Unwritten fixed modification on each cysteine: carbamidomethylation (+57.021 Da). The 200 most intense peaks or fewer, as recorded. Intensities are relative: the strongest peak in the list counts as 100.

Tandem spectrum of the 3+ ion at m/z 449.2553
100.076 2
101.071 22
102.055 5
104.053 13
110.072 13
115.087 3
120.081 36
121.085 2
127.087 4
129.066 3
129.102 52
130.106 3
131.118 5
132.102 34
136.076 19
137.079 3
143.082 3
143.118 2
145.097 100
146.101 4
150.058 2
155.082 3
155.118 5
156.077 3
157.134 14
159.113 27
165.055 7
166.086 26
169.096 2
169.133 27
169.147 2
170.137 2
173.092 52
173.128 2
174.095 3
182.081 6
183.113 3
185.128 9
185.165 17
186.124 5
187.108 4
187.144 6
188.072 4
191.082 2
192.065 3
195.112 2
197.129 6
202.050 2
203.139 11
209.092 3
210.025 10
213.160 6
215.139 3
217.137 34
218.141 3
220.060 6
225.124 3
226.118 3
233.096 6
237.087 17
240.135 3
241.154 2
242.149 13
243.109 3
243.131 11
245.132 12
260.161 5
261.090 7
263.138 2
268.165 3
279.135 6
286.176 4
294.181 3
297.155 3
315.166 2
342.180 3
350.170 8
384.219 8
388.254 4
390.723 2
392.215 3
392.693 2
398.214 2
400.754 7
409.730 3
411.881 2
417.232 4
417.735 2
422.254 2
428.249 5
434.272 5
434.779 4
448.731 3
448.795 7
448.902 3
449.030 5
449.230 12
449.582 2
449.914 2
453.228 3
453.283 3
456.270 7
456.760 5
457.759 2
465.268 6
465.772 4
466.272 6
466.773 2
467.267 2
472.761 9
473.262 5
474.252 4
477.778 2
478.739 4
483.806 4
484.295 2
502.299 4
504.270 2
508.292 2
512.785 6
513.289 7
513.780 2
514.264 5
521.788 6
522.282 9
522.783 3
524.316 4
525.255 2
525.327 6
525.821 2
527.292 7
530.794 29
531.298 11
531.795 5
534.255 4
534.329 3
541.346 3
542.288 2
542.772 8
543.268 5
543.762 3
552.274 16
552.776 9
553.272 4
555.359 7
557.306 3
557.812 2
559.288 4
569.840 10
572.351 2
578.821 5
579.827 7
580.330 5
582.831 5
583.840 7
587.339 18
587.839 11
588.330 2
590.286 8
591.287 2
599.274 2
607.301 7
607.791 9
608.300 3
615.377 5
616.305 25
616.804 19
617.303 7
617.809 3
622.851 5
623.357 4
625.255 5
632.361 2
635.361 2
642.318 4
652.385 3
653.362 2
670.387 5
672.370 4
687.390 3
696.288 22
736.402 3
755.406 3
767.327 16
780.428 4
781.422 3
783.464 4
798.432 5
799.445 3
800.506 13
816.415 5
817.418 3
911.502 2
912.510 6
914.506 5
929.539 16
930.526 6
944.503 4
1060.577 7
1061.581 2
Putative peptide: TALMEGKINKQL
Probability correct: 0.99
Elemental formula: C58H104N16O18S
Monoisotopic mass: 1344.7435 Da
Error: +0.4 ppm
Share of listed intensity explained: 33%
Bond coverage: 10 of 11
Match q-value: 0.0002
Protein: Nucleolar protein 58 (NOP58, Q9Y2X3)
Order not shown by the fragments: G6-K7
Interpreted peaks:
y1+	132.10
y2+	260.16
y3+	388.25
y4+	502.30
y5+	615.38
y7+	800.51
y7++	400.75
y8+	929.54
y8++	465.27
y9+	1060.58
y9++	530.79
y10++	587.34
y11++	622.85
b2+	173.09
b3+	286.18
y2-H2O+	242.15
y2-NH3+	243.13
y7-NH3+	783.46
y8-NH3+	912.51
y8-H2O++	456.27
y8-NH3++	456.76
y9-H2O++	521.79
y9-NH3++	522.28
y10-NH3++	578.82
b2-H2O+	155.08
b3-H2O+	268.17
a2+	145.10
int(EGK-H2O)	297.16
int(EGK)	315.17
int(EGKI)	428.25
immonium Q	101.07
immonium E	102.06
immonium M	104.05
a2+ M+1	146.10
b2+ M+1	174.10
y8++ M+1	465.77
y9-NH3++ M+1	522.78
y9++ M+1	531.30
y9++ M+2	531.80
y10++ M+1	587.84
y11++ M+1	623.36
y9+ M+1	1061.58

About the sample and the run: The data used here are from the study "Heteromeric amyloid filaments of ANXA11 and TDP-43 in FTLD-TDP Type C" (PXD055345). Organism(s): Homo sapiens. Recorded for this sample: material: prefrontal cortex, sarkosyl-insoluble filament extract; clinical group: FTLD-TDP type C; extract: sarkosyl-insoluble, chymotrypsin digest; fraction: 3. Digestion of the proteins employed chymotrypsin. Acquisition details: instrument Q Exactive Plus, fragmentation HCD.